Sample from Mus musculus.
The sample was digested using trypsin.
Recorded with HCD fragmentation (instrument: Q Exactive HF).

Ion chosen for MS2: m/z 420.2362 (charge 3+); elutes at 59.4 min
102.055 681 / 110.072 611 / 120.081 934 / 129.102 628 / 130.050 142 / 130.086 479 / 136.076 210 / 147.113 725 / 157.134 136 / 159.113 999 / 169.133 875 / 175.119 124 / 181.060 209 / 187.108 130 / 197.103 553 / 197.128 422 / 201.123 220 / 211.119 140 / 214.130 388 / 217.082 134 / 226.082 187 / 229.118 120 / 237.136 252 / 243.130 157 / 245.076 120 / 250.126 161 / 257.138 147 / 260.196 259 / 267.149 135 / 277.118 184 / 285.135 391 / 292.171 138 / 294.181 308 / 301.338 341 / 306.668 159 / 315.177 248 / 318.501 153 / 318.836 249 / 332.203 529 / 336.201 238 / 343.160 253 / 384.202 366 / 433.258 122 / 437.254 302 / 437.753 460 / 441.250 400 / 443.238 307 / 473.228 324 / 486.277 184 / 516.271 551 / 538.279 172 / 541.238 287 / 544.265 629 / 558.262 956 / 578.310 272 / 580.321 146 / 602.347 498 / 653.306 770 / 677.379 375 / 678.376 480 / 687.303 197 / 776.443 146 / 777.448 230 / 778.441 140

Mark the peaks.
147.113 is y1, 260.196 is y2, 602.347 is y5, 473.228 is b4, 544.265 is b5, 129.102 is y1-H2O, 130.086 is y1-NH3, 211.119 is b2-NH3, 516.271 is a5

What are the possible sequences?
ARMNALDLNLK (0.99)